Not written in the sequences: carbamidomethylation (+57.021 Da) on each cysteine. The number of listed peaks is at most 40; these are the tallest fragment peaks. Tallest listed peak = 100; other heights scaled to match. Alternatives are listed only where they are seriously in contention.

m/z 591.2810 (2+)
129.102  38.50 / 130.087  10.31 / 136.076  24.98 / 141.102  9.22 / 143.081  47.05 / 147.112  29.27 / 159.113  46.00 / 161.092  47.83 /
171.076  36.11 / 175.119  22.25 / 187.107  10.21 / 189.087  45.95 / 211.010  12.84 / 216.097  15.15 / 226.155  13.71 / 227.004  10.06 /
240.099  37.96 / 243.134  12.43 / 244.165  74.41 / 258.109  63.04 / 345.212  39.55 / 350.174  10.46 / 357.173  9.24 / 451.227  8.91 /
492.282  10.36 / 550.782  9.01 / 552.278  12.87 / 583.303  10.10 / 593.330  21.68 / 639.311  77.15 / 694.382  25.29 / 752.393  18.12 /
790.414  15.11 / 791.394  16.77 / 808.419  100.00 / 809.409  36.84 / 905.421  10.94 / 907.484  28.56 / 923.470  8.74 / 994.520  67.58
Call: GSNNGISTFER, 0.99
Modified residues: none | Formula: C48H76N16O19 | Mass error: +0.2 ppm | Matched intensity: 16% | Backbone bonds with an ion: 7 of 10 | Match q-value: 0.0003 | Order not shown by the fragments: G1-N3, F9-E10
Fragment ions: 175.12 -> y1, 451.23 -> y3, 552.28 -> y4, 639.31 -> y5, 752.39 -> y6, 809.41 -> y7, 923.47 -> y8
Probable co-eluting peptide: STSVNTTFTPK (2+, m/z 591.80): 147.11 -> y1, 189.09 -> b2, 244.17 -> y2, 345.21 -> y3, 492.28 -> y4, 593.33 -> y5, 694.38 -> y6, 808.42 -> y7, 907.48 -> y8, 994.52 -> y9

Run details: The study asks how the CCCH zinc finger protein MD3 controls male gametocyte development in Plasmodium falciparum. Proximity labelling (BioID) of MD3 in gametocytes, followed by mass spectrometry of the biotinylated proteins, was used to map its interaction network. Cleaved with trypsin. Peptide fragmentation: HCD.